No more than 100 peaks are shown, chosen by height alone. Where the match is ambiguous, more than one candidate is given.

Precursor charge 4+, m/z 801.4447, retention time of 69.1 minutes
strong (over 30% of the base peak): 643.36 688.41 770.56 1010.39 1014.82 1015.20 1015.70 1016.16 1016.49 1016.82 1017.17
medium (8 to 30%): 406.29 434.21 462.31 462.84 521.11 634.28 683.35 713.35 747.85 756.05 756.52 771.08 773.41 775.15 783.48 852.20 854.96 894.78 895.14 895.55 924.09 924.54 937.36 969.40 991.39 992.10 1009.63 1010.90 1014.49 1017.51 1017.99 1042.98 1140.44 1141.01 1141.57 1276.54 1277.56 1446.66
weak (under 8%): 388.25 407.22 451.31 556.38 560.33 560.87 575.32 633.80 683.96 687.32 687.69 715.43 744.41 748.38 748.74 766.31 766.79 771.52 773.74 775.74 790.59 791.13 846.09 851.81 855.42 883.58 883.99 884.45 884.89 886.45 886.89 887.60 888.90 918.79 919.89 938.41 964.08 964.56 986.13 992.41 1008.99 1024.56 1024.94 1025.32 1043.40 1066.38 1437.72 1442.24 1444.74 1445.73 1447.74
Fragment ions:
y4: 521.11
y8: 937.36
y9 +E: 1066.38
y11 +PL: 1276.54
y12^2 +K(tmtpro): 854.96
y14^2 +VE: 969.40
y15^2 +F: 1042.98
y17^2 +PV: 1141.01
y19^3 +GK(tmtpro): 924.09
b1 +(tmtpro)-E: 434.21
b3^2 +GK(tmtpro): 462.31
b6^2 +PVF: 634.28
b7^2 +V: 683.35
b8^2 +E: 747.85
b11^3 +K(tmtpro)PL: 713.35
b12^3 +E: 756.52
b15^3 +TSV: 852.20
b16^3 +E: 895.14
b19^3 +AC(cam)D: 1010.39
a1: 406.29
a3: 895.55
y8+i: 938.41
Best hit: (tmtpro)-EGK(tmtpro)PVFVEK(tmtpro)PLETSVEAC(cam)DR
Chance of being right: 99%
Molecular formula: C123[13C]21H235N29[15N]6O43S; Precursor mass error: -0.9 ppm; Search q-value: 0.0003; Protein match: Oxidoreductase with transcriptional repressor domain (KY5_7169, A0A291QKY2); Measured neutral mass: 3201.750 Da; Order not fixed by the main ion series: G2-K3, P4-V5, P10-L11, T13-V15, A17-D19

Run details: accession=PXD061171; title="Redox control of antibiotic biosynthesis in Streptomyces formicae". The biological material was derived from Streptomyces formicae. Recorded for this sample: material: whole-cell biomass; medium: SFM agar; time: 5 days growth. Digested with trypsin. Peptides were fragmented with CID and the spectra were recorded on Orbitrap Eclipse. Fragment tolerance: 0.5 m/z.